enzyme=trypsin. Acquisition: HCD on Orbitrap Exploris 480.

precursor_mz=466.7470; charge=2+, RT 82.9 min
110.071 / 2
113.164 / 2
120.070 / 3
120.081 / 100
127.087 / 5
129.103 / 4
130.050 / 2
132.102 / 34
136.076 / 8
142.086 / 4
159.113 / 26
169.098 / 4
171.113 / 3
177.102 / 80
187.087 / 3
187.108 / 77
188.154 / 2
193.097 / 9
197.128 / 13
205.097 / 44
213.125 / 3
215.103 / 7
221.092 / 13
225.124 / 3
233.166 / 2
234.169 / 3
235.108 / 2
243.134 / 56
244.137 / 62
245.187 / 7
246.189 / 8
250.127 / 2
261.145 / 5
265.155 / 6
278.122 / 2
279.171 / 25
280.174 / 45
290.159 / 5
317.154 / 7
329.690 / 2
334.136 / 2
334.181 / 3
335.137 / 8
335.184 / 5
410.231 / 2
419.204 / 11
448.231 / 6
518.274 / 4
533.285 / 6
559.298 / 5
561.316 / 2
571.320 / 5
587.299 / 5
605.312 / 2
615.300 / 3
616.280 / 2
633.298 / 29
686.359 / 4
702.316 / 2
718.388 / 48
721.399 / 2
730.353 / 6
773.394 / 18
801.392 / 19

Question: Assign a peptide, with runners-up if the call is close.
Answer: DVFRDPAL (99%)

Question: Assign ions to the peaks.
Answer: 120.081 immonium F; 132.102 y1; 187.108 a2; 215.103 b2; 317.154 b5(2+); 419.204 FRD internal; 518.274 b4; 571.320 y5; 633.298 b5; 718.388 y6; 730.353 b6; 773.394 a7; 801.392 b7

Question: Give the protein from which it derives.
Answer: Large ribosomal subunit protein eL27 (rpl27, Q7ZV82), residues 99 to 106.